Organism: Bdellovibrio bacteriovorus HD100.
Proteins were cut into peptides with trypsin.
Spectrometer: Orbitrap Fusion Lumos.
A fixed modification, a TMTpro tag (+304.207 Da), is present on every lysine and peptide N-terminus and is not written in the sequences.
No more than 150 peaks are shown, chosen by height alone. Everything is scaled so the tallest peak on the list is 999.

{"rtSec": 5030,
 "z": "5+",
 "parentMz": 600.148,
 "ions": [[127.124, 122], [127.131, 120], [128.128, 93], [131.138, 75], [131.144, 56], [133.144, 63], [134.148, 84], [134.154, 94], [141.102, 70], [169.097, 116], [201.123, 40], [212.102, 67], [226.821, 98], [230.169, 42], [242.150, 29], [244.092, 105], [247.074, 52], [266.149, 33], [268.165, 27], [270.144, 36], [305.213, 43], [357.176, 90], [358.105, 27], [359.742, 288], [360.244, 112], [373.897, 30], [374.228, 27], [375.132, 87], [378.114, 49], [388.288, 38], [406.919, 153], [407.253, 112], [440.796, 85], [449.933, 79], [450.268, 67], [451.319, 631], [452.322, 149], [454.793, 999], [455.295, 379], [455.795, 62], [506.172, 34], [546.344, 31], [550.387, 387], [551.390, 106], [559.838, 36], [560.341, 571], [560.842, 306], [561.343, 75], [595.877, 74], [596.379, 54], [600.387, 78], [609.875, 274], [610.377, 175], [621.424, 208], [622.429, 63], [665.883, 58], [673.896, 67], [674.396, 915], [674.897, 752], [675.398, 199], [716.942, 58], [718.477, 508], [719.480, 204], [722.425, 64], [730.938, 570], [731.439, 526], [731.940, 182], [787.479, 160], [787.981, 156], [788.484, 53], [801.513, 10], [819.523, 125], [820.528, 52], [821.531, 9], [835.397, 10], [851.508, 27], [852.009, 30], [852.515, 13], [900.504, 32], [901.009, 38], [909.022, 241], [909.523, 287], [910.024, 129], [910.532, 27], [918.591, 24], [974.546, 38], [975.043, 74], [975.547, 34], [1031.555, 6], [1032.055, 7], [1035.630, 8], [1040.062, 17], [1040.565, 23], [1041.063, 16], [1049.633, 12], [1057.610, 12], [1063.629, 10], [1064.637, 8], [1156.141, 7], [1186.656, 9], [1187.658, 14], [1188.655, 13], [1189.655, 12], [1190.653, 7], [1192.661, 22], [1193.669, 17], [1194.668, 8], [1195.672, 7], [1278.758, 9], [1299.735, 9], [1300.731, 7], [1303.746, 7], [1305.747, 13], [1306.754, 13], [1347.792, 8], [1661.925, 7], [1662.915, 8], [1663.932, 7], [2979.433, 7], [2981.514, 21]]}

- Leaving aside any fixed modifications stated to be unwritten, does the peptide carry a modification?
  No, none.

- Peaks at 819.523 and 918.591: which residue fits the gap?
  The interval measures 99.068 and matches valine (V), residue mass 99.068.

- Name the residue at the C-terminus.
  Lysine, K.

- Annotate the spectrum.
  y1 +K 451.319 | y2 +V 550.387 | y3 +A 621.424 | y4 +P 718.477 | y4++ 359.742 | y5 +T 819.523 | y6 +V 918.591 | y7 +M 1049.633 | b3++ +GNK 454.793 | b5++ +PN 560.341 | b6++ +V 609.875 | b7 +E 1347.792 | b7++ 674.396 | b8++ +L 730.938 | b9++ +I 787.479 | b10++ +Q 851.508 | b11++ +D 909.022 | b12++ +M 974.546 | b13++ +M 1040.062 | y5-H2O 801.513 | b7-NH3++ 665.883 | b8-NH3++ 722.425 | b11-NH3++ 900.504 | b13-NH3++ 1031.555 | int(PA-CO) 141.102 | int(PA) 169.097 | int(VT) 201.123 | int(PN) 212.102 | int(IQ) 242.150 | int(QD) 244.092 | int(DM) 247.074 | int(PAV) 268.165 | int(TPA) 270.144 | int(IQD) 357.176 | int(QDM) 375.132 | int(DMM) 378.114 | int(QDMM) 506.172 | intact tag 305.213 | reporter ion 127.124 | reporter ion 127.131 | reporter ion 128.128 | reporter ion 131.138 | reporter ion 131.144 | reporter ion 133.144 | reporter ion 134.148 | reporter ion 134.154 | y4++ M+1 360.244 | y1 M+1 452.322 | b3++ M+1 455.295 | b3++ M+2 455.795 | y2 M+1 551.390 | b5++ M+1 560.842 | b5++ M+2 561.343 | b6++ M+1 610.377 | y3 M+1 622.429 | b7++ M+1 674.897 | b7++ M+2 675.398 | y4 M+1 719.480 | b8++ M+1 731.439 | b8++ M+2 731.940 | b9++ M+1 787.981 | b9++ M+2 788.484 | y5 M+1 820.528 | y5 M+2 821.531 | b10++ M+1 852.009 | b10++ M+2 852.515 | b11-NH3++ M+1 901.009 | b11++ M+1 909.523 | b11++ M+2 910.024 | b11++ M+3 910.532 | b12++ M+1 975.043 | b12++ M+2 975.547 | b13-NH3++ M+1 1032.055 | b13++ M+1 1040.565 | b13++ M+2 1041.063

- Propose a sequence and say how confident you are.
  GNKPNVELIQDMMVTPAVK [0.99]

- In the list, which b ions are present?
  b3, b5, b6, b7, b8, b9, b10, b11, b12 and b13.

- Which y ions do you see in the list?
  y1, y2, y3, y4, y5, y6 and y7.

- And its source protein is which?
  Cytochrome c domain-containing protein (Bd1611, Q6MML6), residues 28 to 46.